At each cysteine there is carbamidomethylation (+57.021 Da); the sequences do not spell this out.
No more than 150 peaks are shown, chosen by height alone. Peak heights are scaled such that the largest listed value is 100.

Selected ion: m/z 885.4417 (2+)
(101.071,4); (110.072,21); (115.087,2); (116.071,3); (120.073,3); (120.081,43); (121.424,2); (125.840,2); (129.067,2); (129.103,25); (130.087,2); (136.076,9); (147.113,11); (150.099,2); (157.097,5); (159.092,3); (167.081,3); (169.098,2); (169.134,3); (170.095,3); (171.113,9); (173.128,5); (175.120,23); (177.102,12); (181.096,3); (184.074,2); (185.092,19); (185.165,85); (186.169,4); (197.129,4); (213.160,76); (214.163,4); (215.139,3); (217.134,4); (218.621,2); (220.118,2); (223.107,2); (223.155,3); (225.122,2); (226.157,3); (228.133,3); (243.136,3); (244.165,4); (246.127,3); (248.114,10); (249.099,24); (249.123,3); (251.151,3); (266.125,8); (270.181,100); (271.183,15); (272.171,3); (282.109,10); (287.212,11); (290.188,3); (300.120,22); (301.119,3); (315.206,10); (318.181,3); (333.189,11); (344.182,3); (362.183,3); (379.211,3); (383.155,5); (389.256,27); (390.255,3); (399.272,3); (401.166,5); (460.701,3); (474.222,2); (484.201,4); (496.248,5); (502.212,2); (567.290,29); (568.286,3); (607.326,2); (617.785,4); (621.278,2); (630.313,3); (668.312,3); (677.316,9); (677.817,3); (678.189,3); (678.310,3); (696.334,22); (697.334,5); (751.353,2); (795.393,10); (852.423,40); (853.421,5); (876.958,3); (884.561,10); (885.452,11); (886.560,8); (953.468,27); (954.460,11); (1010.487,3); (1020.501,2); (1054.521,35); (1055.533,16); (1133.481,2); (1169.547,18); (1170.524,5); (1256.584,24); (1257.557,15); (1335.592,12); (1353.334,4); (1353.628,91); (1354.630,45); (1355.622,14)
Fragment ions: F immonium at 120.08, internal GV-CO at 129.10, Y immonium at 136.08, internal GV at 157.10, internal PS-H2O at 167.08, internal LG at 171.11, y1 at 175.12, internal PS at 185.09, a2 at 185.17, a2+i at 186.17, b2 at 213.16, b2+i at 214.16, b3 at 270.18, b3+i at 271.18, internal PSD-H2O at 282.11, internal PSD at 300.12, internal LGF at 318.18, y3 at 333.19, internal PSDT at 401.17, y4 at 496.25, internal PSDTT at 502.21, y5 at 567.29, y13-H2O^2 at 668.31, y13^2 at 677.32, y13^2+i at 677.82, y6 at 696.33, y6+i at 697.33, y7 at 795.39, y8 at 852.42, y8+i at 853.42, y9 at 953.47, y10 at 1054.52, y10+i at 1055.53, y11 at 1169.55, y12 at 1256.58, y13 at 1353.63, y13+i at 1354.63, y13+2i at 1355.62
Match: VLGFPSDTTGVEAYGTR
Est. probability: 99%
Elemental formula: C78H120N20O27
Calculated monoisotopic mass: 1768.8632 Da
Precursor error: +3.2 ppm
Explained intensity: 71%
Cleavages seen: 14 of 16
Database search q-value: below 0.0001
Order taken from the database: V1-L2, G15-T16

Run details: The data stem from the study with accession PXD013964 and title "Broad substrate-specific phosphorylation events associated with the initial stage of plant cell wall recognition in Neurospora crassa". The biological material was derived from Neurospora crassa. Proteins were cut into peptides with trypsin. These spectra were measured on Q Exactive.